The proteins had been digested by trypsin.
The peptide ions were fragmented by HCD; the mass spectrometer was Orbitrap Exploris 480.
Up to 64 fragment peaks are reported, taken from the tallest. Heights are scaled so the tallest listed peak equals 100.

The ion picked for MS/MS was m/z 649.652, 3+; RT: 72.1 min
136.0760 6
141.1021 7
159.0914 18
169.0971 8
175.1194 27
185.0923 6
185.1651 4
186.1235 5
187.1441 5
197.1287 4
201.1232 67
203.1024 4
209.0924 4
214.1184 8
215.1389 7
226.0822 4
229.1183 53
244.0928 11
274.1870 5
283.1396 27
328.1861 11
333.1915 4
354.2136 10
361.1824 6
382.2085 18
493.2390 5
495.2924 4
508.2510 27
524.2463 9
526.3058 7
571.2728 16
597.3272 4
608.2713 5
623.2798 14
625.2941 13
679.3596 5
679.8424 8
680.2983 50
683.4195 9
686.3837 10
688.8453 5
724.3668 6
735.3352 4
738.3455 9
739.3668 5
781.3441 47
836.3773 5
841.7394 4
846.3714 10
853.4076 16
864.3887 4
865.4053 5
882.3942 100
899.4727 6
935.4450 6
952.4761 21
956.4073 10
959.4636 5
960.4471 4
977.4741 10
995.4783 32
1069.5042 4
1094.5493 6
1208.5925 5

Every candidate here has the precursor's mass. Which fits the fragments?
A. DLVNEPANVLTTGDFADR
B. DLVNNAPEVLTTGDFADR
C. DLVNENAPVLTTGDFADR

DLVNEPANVLTTGDFADR, listed as A.

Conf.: almost certain, 99%
Peak identities:
internal-PA-CO	141.10
internal-PA	169.10
y1	175.12
internal-TT-H2O	185.09
internal-VN-CO	186.12
internal-LT-CO	187.14
internal-LT-H2O	197.13
a2	201.12
internal-TT	203.10
internal-VN	214.12
internal-LT	215.14
internal-NE-H2O	226.08
b2	229.12
internal-NE	244.09
internal-PAN	283.14
b3	328.19
y3	361.18
internal-PANV	382.21
internal-PANVL	495.29
y4	508.25
b5	571.27
y5	623.28
y13-H2O^2	679.84
y6	680.30
y13^2	688.85
b7	739.37
y7	781.34
b8-NH3	836.38
b8	853.41
y8-H2O	864.39
y8	882.39
b9-NH3	935.45
b9	952.48
y9-H2O	977.47
y9	995.48
y10	1094.55
y11	1208.59